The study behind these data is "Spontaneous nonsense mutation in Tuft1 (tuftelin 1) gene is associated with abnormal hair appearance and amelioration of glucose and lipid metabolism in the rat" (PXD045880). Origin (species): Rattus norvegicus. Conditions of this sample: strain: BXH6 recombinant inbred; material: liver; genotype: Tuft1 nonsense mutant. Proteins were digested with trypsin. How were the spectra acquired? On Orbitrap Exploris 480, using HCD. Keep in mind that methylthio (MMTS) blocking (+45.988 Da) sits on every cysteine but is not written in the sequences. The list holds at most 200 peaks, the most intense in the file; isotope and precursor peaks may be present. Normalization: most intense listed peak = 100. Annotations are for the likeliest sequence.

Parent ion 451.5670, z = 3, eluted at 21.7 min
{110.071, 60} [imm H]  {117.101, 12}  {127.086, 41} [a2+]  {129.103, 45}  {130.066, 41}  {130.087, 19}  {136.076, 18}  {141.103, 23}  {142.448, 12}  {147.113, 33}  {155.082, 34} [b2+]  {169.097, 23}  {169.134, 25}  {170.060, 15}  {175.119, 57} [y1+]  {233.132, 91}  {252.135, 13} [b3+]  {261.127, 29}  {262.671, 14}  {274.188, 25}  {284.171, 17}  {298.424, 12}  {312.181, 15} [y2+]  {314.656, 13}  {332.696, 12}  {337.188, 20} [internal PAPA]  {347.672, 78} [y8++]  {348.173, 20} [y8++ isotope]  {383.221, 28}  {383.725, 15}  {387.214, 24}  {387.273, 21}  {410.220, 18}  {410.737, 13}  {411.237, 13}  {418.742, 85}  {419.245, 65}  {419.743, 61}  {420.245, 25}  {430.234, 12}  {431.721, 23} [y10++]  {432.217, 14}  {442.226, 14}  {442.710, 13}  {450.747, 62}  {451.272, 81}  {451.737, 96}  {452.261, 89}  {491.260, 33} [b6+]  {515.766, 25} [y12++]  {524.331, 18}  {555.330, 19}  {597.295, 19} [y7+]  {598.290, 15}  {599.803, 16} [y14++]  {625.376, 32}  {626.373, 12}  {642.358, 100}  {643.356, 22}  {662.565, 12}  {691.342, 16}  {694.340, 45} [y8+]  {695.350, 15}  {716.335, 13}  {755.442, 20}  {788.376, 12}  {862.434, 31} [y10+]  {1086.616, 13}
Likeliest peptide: GPPAPAPAPGGGGGHR, secure
Modified residues: none | Elemental formula: C58H89N21O17 | Mass error: +3.4 ppm | Explained intensity: 26% | Bonds covered: 8 of 15 | Protein match: Zinc finger protein, multitype 1 (Zfpm1, D4A168) | Protein positions: 954-969 | Protein's organism: Rattus norvegicus | Precursor neutral mass: 1351.679 Da